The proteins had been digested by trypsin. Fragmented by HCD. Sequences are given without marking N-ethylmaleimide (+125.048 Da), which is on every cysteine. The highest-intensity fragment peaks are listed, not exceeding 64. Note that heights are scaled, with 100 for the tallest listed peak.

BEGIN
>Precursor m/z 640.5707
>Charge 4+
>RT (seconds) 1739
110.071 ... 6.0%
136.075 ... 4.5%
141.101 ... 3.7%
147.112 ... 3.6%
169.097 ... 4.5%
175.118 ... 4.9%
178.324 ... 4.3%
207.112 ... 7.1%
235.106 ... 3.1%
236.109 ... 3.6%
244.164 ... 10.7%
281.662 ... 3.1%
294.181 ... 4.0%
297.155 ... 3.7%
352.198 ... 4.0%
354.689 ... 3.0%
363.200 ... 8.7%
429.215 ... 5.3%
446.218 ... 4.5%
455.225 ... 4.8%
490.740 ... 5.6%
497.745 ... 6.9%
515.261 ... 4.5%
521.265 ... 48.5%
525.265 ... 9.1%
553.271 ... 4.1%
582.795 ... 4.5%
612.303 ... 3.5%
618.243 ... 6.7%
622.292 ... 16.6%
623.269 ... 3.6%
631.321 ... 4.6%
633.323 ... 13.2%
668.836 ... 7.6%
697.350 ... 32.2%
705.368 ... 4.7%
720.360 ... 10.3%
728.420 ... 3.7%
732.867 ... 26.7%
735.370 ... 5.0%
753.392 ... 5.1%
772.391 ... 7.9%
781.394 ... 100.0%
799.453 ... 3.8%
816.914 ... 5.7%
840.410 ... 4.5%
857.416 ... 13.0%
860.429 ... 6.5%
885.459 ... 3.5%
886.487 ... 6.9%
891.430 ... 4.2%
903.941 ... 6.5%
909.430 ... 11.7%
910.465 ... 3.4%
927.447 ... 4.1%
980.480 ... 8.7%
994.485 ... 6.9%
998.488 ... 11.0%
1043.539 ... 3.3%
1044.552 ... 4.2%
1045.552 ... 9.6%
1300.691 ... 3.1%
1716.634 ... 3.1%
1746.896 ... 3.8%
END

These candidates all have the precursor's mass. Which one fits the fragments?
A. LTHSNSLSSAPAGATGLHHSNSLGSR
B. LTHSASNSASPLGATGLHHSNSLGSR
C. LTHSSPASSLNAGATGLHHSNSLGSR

A, LTHSNSLSSAPAGATGLHHSNSLGSR. The b and y ion matches total 23 for A, 12 for B and 14 for C.

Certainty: 99%
Ion assignments: immonium H = 110.071; internal-AP-CO = 141.101; internal-AP = 169.097; y1 = 175.118; internal-APAG = 297.155; b3 = 352.198; y8^2+ = 429.215; b9-H2O^2+ = 455.225; b10-H2O^2+ = 490.740; y9^2+ = 497.745; y16^3+ = 521.265; b5 = 553.271; y11^2+ = 582.795; b13^2+ = 612.303; b6-H2O = 622.292; b6-NH3 = 623.269; y6 = 633.323; y13^2+ = 668.836; y14^2+ = 697.350; y7 = 720.360; y15^2+ = 732.867; b7-H2O = 735.370; b7 = 753.392; y16-H2O^2+ = 772.391; y16^2+ = 781.394; y17^2+ = 816.914; b8 = 840.410; y8 = 857.416; y18^2+ = 860.429; y19^2+ = 903.941; b9-H2O = 909.430; b9 = 927.447; b10-H2O = 980.480; y9 = 994.485; b10 = 998.488